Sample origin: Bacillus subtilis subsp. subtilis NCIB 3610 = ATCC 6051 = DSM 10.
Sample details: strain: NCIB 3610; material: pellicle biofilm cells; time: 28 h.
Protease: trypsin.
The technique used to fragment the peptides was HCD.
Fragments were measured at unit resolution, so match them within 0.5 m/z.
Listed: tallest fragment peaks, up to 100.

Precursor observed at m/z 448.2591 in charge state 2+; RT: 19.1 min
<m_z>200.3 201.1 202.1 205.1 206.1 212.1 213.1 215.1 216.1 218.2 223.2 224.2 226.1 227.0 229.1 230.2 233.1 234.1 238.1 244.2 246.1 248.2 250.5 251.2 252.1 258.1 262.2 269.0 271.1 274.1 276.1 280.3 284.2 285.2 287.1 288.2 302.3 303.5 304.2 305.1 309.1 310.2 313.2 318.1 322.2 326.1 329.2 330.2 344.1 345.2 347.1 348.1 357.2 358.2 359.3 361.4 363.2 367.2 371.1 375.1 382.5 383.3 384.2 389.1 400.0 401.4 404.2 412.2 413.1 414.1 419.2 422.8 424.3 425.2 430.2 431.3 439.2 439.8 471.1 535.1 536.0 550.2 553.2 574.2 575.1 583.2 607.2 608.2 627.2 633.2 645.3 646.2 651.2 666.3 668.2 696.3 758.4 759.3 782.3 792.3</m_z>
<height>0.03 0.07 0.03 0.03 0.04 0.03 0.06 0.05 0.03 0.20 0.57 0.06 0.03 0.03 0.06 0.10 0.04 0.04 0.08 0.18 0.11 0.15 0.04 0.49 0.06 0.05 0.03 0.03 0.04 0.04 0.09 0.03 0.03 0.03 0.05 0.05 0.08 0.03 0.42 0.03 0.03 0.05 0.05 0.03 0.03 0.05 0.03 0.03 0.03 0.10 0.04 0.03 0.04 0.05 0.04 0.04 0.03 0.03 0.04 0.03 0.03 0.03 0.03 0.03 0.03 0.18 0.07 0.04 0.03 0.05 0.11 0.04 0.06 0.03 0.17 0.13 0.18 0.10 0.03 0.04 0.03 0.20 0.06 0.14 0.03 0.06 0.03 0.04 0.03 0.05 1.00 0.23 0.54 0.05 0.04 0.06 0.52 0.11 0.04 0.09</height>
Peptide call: HLASQALR
ID confidence: 0.99
PTMs: none
Calculated monoisotopic mass: 894.5035 Da
Precursor mass error: +0.1 ppm
From protein: Calcium-transporting ATPase (yloB, O34431)
Position in protein: 494-501
Species: Bacillus subtilis
Observed mass: 894.504 Da
Fragment annotation: 244.2 = y4++, 574.2 = y5+, 645.3 = y6+, 758.4 = y7+, 251.2 = b2+, 322.2 = b3+, 608.2 = b6+, 233.1 = b2-H2O+, 304.2 = b3-H2O+, 223.2 = a2+, 439.2 = prec-H2O++, 575.1 = y5+ 13C, 646.2 = y6+ 13C, 759.3 = y7+ 13C